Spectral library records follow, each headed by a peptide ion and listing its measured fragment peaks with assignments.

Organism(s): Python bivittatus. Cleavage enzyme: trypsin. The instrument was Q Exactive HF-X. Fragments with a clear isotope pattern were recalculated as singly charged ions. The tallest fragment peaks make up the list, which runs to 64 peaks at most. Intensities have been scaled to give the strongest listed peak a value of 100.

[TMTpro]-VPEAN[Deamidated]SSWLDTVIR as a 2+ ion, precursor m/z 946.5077
> 404.283[100%] = b1
> 1488.732[89%] = y13
> 1076.573[74%] = y9
> 1892.006[55%] = precursor
> 376.288[44%] = a1
> 1735.885[41%]
> 975.630[35%]
> 305.214[22%] = whole tag
> 1730.870[20%]
> 1191.599[14%] = y10
> 1262.637[13%] = y11
> 175.119[11%] = y1
> 1717.865[8%]
> 1470.719[8%] = y13-H2O
> 816.442[7%] = b5
> 230.170[6%]
> 630.378[5%] = b3
> 159.092[4%] = immonium W
> 1058.559[4%] = y9-H2O
> 451.319[4%]
> 304.230[4%]
> 489.322[4%]
> 701.415[3%] = b4
> 1145.596[3%]
> 403.279[3%]
> 989.542[3%] = y8
> 603.347[3%] = y5
> 1713.854[3%]
> 227.102[3%] = PE internal
> 1001.420[3%]
> 1404.695[3%] = b10
> 1662.844[3%]
> 271.176[3%] = y2-NH3
> 1873.999[3%]
> 1761.875[3%]
> 1174.583[2%] = y10-NH3
> 1173.592[2%] = y10-H2O
> 1391.680[2%] = y12
> 716.429[2%] = y6
> 1587.806[2%]
> 233.180[2%]
> 298.139[2%] = PEA internal
> 903.469[2%] = b6
> 990.500[2%] = b7
> 1032.545[2%]
> 248.194[2%]
> 387.271[2%] = y3
> 199.108[2%] = PE-CO internal
> 288.203[2%] = y2
> 972.492[2%] = b7-H2O
> 902.510[1%] = y7
> 1176.582[1%] = b8
> 1158.578[1%] = b8-H2O
> 413.167[1%] = PEAN[Deamidated] internal
> 110.071[1%]
> 323.224[1%]
> 232.177[1%]
> 375.284[1%]
> 586.318[1%] = y5-NH3
> 120.081[1%]
> 1444.715[1%]
> 158.092[1%] = y1-NH3
> 444.293[1%]
> 886.394[1%]
Est. probability: 99%

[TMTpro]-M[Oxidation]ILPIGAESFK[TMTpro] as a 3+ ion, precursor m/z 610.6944
> 678.418[100%] = b3
> 565.334[63%] = b2
> 451.320[55%] = y1
> 448.292[53%]
> 447.289[33%]
> 1748.067[33%]
> 598.389[33%] = y2
> 685.421[32%] = y3
> 452.250[29%] = b1
> 183.149[26%] = LP-CO internal
> 376.252[23%]
> 614.420[20%] = b3-CH4SO
> 268.166[18%] = PIG internal
> 120.081[14%] = immonium F
> 537.338[13%] = a2
> 942.522[12%] = y6
> 945.576[11%] = b6
> 650.423[10%] = a3
> 814.464[10%] = y4
> 305.215[9%] = whole tag
> 501.335[8%] = b2-CH4SO
> 230.170[6%]
> 339.202[6%] = PIGA internal
> 889.559[5%] = b5 13C
> 1152.659[5%] = y8
> 888.555[5%] = b5
> 207.113[5%]
> 211.144[5%] = LP internal
> 348.257[5%]
> 468.246[4%] = PIGAE internal
> 824.557[4%] = b5-CH4SO
> 796.454[4%] = y4-H2O
> 311.208[4%]
> 420.297[4%]
> 199.071[4%] = ES-H2O internal
> 885.500[4%] = y5
> 388.289[4%]
> 388.252[3%]
> 388.740[3%]
> 201.087[3%] = AE internal
> 388.238[3%]
> 586.425[3%]
> 233.180[3%]
> 419.294[3%]
> 226.628[3%]
> 860.558[3%] = a5
> 1016.613[2%] = b7
> 110.072[2%]
> 258.109[2%] = GAE internal
> 667.410[2%] = y3-H2O
> 209.501[2%]
> 180.632[2%]
> 582.359[2%]
> 775.471[2%] = b4
> 473.341[2%]
> 173.092[2%] = AE-CO internal
> 323.225[1%]
> 1055.607[1%] = y7
> 925.515[1%] = y6-H2O 13C
> 924.511[1%] = y6-H2O
> 217.082[1%] = ES internal
> 1214.676[1%] = b9-H2O
> 300.134[1%]
> 440.251[1%]
Est. probability: 99%

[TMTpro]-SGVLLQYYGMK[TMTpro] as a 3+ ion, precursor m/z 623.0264
> 661.420[100%] = b4
> 136.076[61%] = immonium Y
> 639.382[48%] = y3
> 548.336[47%] = b3
> 774.504[35%] = b5
> 451.320[31%] = y1
> 902.563[26%] = b6
> 802.445[21%] = y4
> 582.360[13%] = y2
> 242.150[10%] = LQ internal
> 299.139[8%] = YY-CO internal
> 520.341[8%] = a3
> 965.509[7%] = y5
> 230.170[7%]
> 449.268[6%] = b2
> 1065.627[6%] = b7
> 305.214[4%] = whole tag
> 676.395[4%]
> 633.425[4%] = a4
> 791.531[4%]
> 119.049[4%]
> 264.134[4%] = QY-CO internal
> 110.072[3%]
> 392.246[3%] = b1
> 746.510[3%] = a5
> 658.384[3%]
> 874.569[3%] = a6
> 221.092[3%] = YG internal
> 247.108[3%]
> 660.418[3%]
> 1006.531[2%]
> 227.175[2%] = LL internal
> 1077.566[2%]
> 384.155[2%] = YYG internal
> 388.288[2%]
> 199.181[2%] = LL-CO internal
> 327.134[2%] = YY internal
> 786.448[2%]
> 589.362[2%]
> 292.129[1%] = QY internal
> 175.119[1%]
> 288.203[1%]
> 209.288[1%]
> 638.380[1%]
> 246.124[1%]
> 193.097[1%] = YG-CO internal
> 1076.541[1%] = y6-NH3
> 516.315[1%]
> 323.225[1%]
> 547.329[1%]
> 355.234[1%] = LLQ internal
> 475.319[1%]
Est. probability: 99%

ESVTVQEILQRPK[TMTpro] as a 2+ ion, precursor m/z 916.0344
> 1831.059[100%] = precursor
> 1674.939[48%]
> 1315.802[30%] = y8
> 1669.923[26%]
> 1813.045[21%]
> 1515.917[20%] = y10
> 548.373[18%] = y2
> 1187.743[15%] = y7
> 1058.700[15%] = y6
> 1414.870[14%] = y9
> 399.187[13%] = b4-H2O
> 945.616[13%] = y5
> 1656.920[11%]
> 381.177[8%]
> 1283.696[8%] = b11
> 832.532[7%] = y4
> 298.140[6%] = b3-H2O
> 1700.925[6%]
> 704.474[5%] = y3
> 417.198[5%] = b4
> 1298.777[5%] = y8-NH3
> 498.256[5%] = b5-H2O
> 1652.907[5%]
> 217.082[5%] = b2
> 199.071[5%] = b2-H2O
> 1702.018[4%] = y12
> 1614.986[4%] = y11
> 230.170[4%]
> 480.245[4%]
> 1601.897[3%]
> 316.150[3%] = b3
> 201.123[3%] = VT internal
> 577.363[3%]
> 270.145[3%]
> 451.320[3%] = y1
> 305.214[2%] = whole tag
> 687.447[2%] = y3-NH3
> 852.489[2%]
> 928.590[2%] = y5-NH3
> 1398.759[2%]
> 862.463[2%]
> 258.108[2%] = QE internal
> 371.192[2%] = QEI internal
> 815.506[2%] = y4-NH3
> 755.356[2%] = b7-H2O
> 773.367[2%] = b7
> 1598.887[2%]
> 173.128[2%] = VT-CO internal
> 1355.781[2%]
> 233.180[2%]
> 921.467[2%]
> 803.458[2%]
> 183.113[2%] = VT-H2O internal
> 1796.015[1%]
> 388.288[1%]
> 535.268[1%]
> 458.224[1%] = TVQE internal
> 626.314[1%] = b6-H2O
> 280.129[1%]
> 761.437[1%]
> 1359.797[1%]
> 1265.683[1%] = b11-H2O
> 516.266[1%] = b5
> 868.440[1%] = b8-H2O
Est. probability: 99%